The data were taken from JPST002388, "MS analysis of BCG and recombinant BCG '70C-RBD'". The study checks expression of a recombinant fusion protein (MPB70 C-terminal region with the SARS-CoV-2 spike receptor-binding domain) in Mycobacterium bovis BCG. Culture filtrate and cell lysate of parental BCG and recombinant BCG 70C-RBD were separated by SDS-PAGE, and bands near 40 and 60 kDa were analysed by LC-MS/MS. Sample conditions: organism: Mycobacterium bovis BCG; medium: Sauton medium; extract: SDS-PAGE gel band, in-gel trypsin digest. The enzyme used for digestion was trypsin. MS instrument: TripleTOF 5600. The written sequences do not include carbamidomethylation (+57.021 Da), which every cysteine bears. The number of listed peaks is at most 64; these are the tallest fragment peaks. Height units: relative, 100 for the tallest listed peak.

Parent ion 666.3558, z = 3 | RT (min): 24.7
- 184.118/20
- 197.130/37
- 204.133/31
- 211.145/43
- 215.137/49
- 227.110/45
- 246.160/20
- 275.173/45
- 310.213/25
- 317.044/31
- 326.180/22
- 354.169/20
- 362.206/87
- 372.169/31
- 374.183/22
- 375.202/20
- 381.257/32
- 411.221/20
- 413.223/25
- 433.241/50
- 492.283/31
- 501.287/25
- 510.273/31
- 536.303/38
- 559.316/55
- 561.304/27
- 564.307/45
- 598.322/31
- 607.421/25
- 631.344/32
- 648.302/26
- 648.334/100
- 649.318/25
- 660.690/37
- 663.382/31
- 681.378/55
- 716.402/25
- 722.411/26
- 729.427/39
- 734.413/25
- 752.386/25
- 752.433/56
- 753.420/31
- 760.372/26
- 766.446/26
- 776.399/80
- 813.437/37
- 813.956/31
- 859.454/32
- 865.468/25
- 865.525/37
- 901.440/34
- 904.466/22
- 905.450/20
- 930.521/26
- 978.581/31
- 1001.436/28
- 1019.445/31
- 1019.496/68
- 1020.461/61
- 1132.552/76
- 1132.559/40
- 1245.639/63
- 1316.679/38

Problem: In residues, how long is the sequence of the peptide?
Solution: It contains 19 residues.

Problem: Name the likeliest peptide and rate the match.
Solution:
1. EIEPLVALIDQQSQASAGK: secure, 99%

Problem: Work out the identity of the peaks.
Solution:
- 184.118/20 ?
- 197.130/37 ?
- 204.133/31 y2
- 211.145/43 internal-PL
- 215.137/49 a2
- 227.110/45 ?
- 246.160/20 ?
- 275.173/45 y3
- 310.213/25 internal-PLV
- 317.044/31 ?
- 326.180/22 ?
- 354.169/20 b3-H2O
- 362.206/87 y4
- 372.169/31 b3
- 374.183/22 ?
- 375.202/20 ?
- 381.257/32 ?
- 411.221/20 ?
- 413.223/25 ?
- 433.241/50 y5
- 492.283/31 ?
- 501.287/25 ?
- 510.273/31 ?
- 536.303/38 ?
- 559.316/55 ?
- 561.304/27 y6
- 564.307/45 b5-H2O
- 598.322/31 ?
- 607.421/25 internal-PLVALI
- 631.344/32 ?
- 648.302/26 ?
- 648.334/100 y7
- 649.318/25 ?
- 660.690/37 precursor-NH3 3+
- 663.382/31 b6-H2O
- 681.378/55 b6
- 716.402/25 ?
- 722.411/26 ?
- 729.427/39 ?
- 734.413/25 b7-H2O
- 752.386/25 ?
- 752.433/56 b7
- 753.420/31 ?
- 760.372/26 ?
- 766.446/26 ?
- 776.399/80 y8
- 813.437/37 y16 2+
- 813.956/31 ?
- 859.454/32 ?
- 865.468/25 ?
- 865.525/37 ?
- 901.440/34 ?
- 904.466/22 y9
- 905.450/20 ?
- 930.521/26 ?
- 978.581/31 b9
- 1001.436/28 ?
- 1019.445/31 ?
- 1019.496/68 ?
- 1020.461/61 ?
- 1132.552/76 ?
- 1132.559/40 y11
- 1245.639/63 y12
- 1316.679/38 y13

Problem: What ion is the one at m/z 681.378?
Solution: For m/z 681.378, the assignment is b6: the first 6 residues (EIEPLV), charge 1+.

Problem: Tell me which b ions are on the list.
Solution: b3, b6, b7 and b9.

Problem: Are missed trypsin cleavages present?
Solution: None present.

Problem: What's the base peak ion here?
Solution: The ion y7 gives the peak at m/z 648.334; it corresponds to the last 7 residues (SQASAGK), charge 1+.